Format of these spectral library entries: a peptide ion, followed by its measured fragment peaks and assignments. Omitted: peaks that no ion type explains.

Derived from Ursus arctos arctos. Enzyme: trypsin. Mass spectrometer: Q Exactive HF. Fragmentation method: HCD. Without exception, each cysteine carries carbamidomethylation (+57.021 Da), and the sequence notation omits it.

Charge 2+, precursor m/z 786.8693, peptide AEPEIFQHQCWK
• 110.072=8 [imm H]
• 129.102=12 [y_1-H2O]
• 130.087=10 [y_1-NH3]
• 133.043=47 [imm C(cam)]
• 147.113=13 [y_1]
• 159.092=11 [imm W]
• 173.092=30 [a_2]
• 201.087=17 [b_2]
• 333.192=14 [y_2]
• 340.187=35 [PEI internal]
• 487.258=6 [PEIF internal]
• 493.224=25 [y_3]
• 540.268=6 [b_5]
• 541.250=6 [FQHQ internal]
• 573.780=18 [y_8++]
• 603.272=7 [y_4-H2O]
• 604.256=13 [y_4-NH3]
• 615.316=7 [PEIFQ internal]
• 621.282=19 [y_4]
• 638.305=7 [y_9++]
• 678.314=9 [y_10-NH3++]
• 686.828=100 [y_10++]
• 752.375=11 [PEIFQH internal]
• 758.341=45 [y_5]
• 869.376=13 [y_6-NH3]
• 886.399=20 [y_6]
• 1033.469=63 [y_7]
• 1146.553=30 [y_8]
• 1275.600=11 [y_9]
• 1372.648=27 [y_10]
Conf.: 99%

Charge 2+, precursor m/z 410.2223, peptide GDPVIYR
• 70.066=100 [imm P]
• 72.082=4 [imm V]
• 86.097=14 [imm L/I]
• 88.040=2 [imm D]
• 112.087=2 [imm R-NH3]
• 136.076=3 [imm Y]
• 145.061=12 [a_2]
• 158.093=3 [y_1-NH3]
• 169.134=58 [PV-CO internal]
• 173.056=10 [b_2]
• 175.119=23 [y_1]
• 185.165=2 [VI-CO internal]
• 197.129=24 [PV internal]
• 213.161=1 [VI internal]
• 249.160=3 [IY-CO internal]
• 270.109=3 [b_3]
• 277.155=2 [IY internal]
• 310.213=4 [PVI internal]
• 321.156=9 [y_2-NH3]
• 324.198=29 [y_5++]
• 338.182=15 [y_2]
• 434.241=3 [y_3-NH3]
• 451.267=77 [y_3]
• 550.336=46 [y_4]
• 647.389=20 [y_5]
Conf.: 98%